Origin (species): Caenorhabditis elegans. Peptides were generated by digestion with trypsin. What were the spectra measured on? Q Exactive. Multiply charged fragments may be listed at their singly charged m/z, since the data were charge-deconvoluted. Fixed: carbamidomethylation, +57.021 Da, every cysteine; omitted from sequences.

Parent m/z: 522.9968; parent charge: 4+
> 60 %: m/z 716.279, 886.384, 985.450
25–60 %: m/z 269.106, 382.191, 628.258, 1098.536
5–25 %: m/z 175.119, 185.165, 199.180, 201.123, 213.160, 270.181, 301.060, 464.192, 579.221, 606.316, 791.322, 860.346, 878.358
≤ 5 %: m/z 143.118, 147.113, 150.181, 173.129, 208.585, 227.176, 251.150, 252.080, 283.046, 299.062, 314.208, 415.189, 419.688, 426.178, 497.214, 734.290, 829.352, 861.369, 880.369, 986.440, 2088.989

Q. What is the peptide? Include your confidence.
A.
1. MHLMDYSLLVGIHDCER | 99%

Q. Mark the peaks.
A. 175.119 [y1]; 464.192 [y3]; 579.221 [y4]; 716.279 [y5]; 415.189 [y6^2]; 886.384 [y7]; 985.450 [y8]; 1098.536 [y9]; 606.316 [y10^2]; 269.106 [b2]; 382.191 [b3]; 628.258 [b5]; 791.322 [b6]; 878.358 [b7]; 860.346 [b7-H2O]; 173.129 [int. SL-CO]; 185.165 [int. LV-CO]; 199.180 [int. LL-CO]; 201.123 [int. SL]; 213.160 [int. LV]; 227.176 [int. LL]; 251.150 [int. HL]; 270.181 [int. LVG]; 314.208 [int. SLL]; 497.214 [int. HLMD]

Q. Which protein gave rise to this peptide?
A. 1-phosphatidylinositol-5-phosphate 4-kinase (ppk-2, Q9BL73), residues 266 to 282.

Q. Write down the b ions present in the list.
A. b2, b3, b5, b6 and b7.